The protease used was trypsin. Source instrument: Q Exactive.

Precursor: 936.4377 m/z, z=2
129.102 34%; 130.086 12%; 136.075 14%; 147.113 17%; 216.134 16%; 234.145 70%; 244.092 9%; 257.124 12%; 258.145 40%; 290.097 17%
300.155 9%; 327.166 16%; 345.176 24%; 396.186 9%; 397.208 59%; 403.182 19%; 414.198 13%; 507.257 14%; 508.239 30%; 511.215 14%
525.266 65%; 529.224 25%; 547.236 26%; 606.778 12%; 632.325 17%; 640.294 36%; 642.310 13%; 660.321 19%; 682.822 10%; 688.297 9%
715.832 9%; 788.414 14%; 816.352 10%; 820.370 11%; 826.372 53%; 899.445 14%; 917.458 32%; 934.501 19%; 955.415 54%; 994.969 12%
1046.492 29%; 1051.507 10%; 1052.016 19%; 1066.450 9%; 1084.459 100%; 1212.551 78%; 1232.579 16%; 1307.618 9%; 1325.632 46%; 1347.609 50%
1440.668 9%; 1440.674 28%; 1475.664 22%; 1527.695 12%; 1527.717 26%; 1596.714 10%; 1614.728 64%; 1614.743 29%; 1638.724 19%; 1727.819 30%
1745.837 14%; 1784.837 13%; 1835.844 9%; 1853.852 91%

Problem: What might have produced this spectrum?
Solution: SGLSSDLKEEWDQYSK (very strong, 99%)

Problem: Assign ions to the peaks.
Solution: 129.102 [y1-18] | 130.086 [y1-17] | 136.075 [immonium Y] | 147.113 [y1] | 216.134 [y2-18] | 234.145 [y2] | 244.092 [internal DQ] | 258.145 [b3] | 290.097 [internal SSD] | 327.166 [b4-18] | 345.176 [b4] | 397.208 [y3] | 403.182 [internal LSSD] | 414.198 [b5-18] | 507.257 [y4-18] | 508.239 [y4-17] | 525.266 [y4] | 529.224 [b6-18] | 547.236 [b6] | 606.778 [y9^2+] | 632.325 [a7] | 640.294 [y5] | 642.310 [b7-18] | 660.321 [b7] | 788.414 [b8] | 826.372 [y6] | 899.445 [b9-18] | 917.458 [b9] | 955.415 [y7] | 1046.492 [b10] | 1066.450 [y8-18] | 1084.459 [y8] | 1212.551 [y9] | 1232.579 [b11] | 1307.618 [y10-18] | 1325.632 [y10] | 1347.609 [b12] | 1440.668 [y11] | 1475.664 [b13] | 1527.695 [y12] | 1596.714 [y13-18] | 1614.728 [y13] | 1638.724 [b14] | 1727.819 [y14] | 1784.837 [y15]

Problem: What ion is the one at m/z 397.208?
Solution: The signal at m/z 397.208 is annotated y3: the last 3 residues (YSK), charge 1+.

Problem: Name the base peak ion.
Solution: The ion y8 gives the peak at m/z 1084.459; it corresponds to the last 8 residues (EEWDQYSK), charge 1+.

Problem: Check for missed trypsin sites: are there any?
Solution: Uncut after K8; total 1.

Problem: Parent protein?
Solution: Lysine--tRNA ligase (lysS, Q53638), residues 34 to 49; number of other genes with the same peptide: 2.